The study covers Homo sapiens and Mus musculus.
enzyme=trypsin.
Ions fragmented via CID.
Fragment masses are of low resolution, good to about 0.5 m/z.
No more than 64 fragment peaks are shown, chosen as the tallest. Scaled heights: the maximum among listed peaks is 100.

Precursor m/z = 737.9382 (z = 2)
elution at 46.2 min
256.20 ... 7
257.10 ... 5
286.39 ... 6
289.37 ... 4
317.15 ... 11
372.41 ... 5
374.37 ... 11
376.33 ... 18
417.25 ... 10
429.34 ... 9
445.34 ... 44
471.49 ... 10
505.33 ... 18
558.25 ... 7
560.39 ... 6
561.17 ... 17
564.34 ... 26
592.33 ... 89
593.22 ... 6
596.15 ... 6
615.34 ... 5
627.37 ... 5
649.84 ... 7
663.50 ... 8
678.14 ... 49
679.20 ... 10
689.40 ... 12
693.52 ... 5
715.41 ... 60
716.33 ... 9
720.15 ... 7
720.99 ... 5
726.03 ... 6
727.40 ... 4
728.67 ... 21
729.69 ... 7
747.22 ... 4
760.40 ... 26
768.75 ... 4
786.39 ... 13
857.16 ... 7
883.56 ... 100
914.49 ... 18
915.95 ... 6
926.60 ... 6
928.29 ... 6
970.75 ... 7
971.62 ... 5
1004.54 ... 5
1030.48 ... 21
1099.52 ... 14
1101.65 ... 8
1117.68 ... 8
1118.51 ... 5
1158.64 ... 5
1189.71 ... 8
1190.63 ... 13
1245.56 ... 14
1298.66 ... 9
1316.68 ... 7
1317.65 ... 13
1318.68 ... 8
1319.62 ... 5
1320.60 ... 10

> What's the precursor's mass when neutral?
A neutral mass of 1473.862 Da follows from (m/z − 1.00728) × 2.

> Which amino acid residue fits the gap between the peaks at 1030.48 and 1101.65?
Peak-to-peak difference 71.17; matches alanine (A), residue mass 71.04.

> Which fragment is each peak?
y1 +K[+229.1629] 376.33 | y2 +E 505.33 | y4 +PI 715.41 | y5 +A 786.39 | y6 +P 883.56 | y7 +F 1030.48 | y8 +A 1101.65 | y9 +G 1158.64 | b1 +[+229.1629]-S 317.15 | b2 +G 374.37 | b3 +A 445.34 | b4 +F 592.33 | b5 +P 689.40 | b6 +A 760.40 | b9 +PIE 1099.52 | a3 417.25 | a4 564.34 | b4 13C 593.22 | y4 13C 716.33

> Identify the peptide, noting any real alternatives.
[+229.1629]-SGAFPAPIEK[+229.1629] [99%]

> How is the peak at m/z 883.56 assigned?
m/z 883.56: y6, the last 6 residues (PAPIEK), charge 1+.

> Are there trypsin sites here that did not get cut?
None present.

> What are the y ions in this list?
y1, y2, y4, y5, y6, y7, y8 and y9.

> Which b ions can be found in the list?
b1, b2, b3, b4, b5, b6 and b9.